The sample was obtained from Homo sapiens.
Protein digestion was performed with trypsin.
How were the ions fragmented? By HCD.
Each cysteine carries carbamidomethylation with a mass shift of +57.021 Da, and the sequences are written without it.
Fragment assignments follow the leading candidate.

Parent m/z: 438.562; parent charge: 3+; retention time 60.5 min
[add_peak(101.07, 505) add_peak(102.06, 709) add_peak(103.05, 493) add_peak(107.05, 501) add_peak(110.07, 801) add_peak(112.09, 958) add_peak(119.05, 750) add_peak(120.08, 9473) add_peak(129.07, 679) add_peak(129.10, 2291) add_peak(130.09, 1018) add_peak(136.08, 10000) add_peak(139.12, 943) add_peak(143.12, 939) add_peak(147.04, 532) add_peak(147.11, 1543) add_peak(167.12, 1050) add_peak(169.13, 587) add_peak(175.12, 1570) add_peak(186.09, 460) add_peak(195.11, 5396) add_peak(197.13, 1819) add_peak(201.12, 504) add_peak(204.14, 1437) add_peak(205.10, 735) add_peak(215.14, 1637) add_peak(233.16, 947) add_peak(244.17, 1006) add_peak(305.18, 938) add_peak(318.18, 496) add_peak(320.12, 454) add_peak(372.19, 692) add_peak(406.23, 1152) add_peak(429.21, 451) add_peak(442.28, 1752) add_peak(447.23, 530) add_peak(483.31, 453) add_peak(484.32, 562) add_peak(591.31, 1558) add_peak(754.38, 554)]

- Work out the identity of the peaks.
  147.11  y1
204.14  y2
305.18  y3
406.23  y4
591.31  y6
754.38  y7
447.23  b4
129.10  y1-18
130.09  y1-17
372.19  b3-18
429.21  b4-18
102.06  a1
215.14  a2
186.09  internal GQ
205.10  internal FG
318.18  internal IFG
101.07  imm Q
120.08  imm F
136.08  imm Y

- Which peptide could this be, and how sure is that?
  1) EIFGLYGQTTGK: high, 99%

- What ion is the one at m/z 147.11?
  m/z 147.11 is due to y1, that is, the last residue (K), charge 1+.